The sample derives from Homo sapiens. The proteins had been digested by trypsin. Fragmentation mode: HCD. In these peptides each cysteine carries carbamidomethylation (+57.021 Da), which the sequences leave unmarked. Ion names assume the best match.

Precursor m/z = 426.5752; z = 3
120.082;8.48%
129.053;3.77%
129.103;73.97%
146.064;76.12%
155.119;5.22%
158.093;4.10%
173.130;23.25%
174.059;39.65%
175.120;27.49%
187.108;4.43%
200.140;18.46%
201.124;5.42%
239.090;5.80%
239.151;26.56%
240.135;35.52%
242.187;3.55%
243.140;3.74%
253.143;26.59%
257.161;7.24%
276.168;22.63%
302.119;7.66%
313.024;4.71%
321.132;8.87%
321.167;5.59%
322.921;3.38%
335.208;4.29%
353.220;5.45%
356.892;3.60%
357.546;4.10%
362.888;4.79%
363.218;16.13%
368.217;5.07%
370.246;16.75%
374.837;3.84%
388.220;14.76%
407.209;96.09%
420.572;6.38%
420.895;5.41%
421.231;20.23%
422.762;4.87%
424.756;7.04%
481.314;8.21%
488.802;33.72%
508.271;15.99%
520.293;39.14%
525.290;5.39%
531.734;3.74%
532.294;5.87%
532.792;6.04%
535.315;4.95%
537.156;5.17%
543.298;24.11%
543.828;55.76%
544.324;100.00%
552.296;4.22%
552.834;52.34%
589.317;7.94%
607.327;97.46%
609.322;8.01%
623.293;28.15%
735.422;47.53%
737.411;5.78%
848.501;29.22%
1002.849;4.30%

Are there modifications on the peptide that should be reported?
The answer is yes: acetylation on the N-terminus.

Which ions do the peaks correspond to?
146.06 is a1, 158.09 is y1-NH3, 173.13 is int. SL-CO, 174.06 is b1, 175.12 is y1, 201.12 is int. SL, 242.19 is int. KI, 257.16 is int. QK, 276.17 is y2, 302.12 is b2, 368.22 is y6(2+), 370.25 is int. QKI, 407.21 is y3, 420.57 is parent-H2O(3+), 424.76 is y7(2+), 488.80 is y8(2+), 520.29 is y4, 525.29 is b4-H2O, 543.30 is b4, 543.83 is y9-H2O(2+), 544.32 is y9-NH3(2+), 552.83 is y9(2+), 589.32 is y5-H2O, 607.33 is y5, 735.42 is y6, 848.50 is y7

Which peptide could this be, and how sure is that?
  (+42.01)-MQKIKSLMTR: 0.99

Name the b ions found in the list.
b1, b2 and b4.

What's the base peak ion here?
At m/z 544.324: y9-NH3(2+), corresponding to the last 9 residues (QKIKSLMTR), charge 2+ after loss of ammonia.

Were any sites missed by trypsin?
Uncut after K3 and K5; total 2.

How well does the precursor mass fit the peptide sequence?
Error in ppm: +3.3 (calculated m/z 426.5738).